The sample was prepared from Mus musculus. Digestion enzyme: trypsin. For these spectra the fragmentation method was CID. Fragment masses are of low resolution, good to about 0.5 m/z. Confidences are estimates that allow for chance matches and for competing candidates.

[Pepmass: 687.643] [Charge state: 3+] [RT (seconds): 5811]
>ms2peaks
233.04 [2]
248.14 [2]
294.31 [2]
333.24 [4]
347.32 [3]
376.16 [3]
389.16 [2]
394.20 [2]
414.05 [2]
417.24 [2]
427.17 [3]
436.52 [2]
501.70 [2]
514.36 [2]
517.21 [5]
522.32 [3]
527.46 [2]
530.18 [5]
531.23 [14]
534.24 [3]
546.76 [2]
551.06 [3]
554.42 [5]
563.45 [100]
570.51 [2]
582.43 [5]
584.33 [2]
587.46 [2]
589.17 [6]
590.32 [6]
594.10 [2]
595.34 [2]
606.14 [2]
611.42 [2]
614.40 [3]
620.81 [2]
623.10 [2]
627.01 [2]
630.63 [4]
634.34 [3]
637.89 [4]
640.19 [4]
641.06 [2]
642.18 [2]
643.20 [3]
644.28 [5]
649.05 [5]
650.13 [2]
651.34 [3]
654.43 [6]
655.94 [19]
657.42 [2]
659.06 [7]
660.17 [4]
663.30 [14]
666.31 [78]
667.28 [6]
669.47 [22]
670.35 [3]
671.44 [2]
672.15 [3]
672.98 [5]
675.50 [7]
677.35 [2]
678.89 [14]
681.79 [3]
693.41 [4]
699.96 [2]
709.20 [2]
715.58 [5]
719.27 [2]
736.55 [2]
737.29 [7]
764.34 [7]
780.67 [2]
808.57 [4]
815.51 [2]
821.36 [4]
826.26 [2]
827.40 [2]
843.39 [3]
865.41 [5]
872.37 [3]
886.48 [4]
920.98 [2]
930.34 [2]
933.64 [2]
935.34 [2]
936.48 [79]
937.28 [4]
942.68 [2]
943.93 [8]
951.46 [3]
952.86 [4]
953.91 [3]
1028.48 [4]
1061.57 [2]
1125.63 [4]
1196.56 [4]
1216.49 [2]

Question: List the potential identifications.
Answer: {"[TMT6plex]-NWYAGDPYQM[Oxidation]YHDR": "very high"}

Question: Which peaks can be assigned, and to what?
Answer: {"y3": 427.17, "y8++": 563.45, "y9++": 620.81, "b9++": 663.30, "b3": 693.41, "y5": 737.29, "b4": 764.34, "b5": 821.36, "y6": 865.41, "b12++": 886.48, "b6": 936.48, "b13++": 943.93, "y7": 1028.48, "y8": 1125.63, "b8": 1196.56}

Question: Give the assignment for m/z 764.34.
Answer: At m/z 764.34 the ion is b4, which denotes the first 4 residues (NWYA), charge 1+.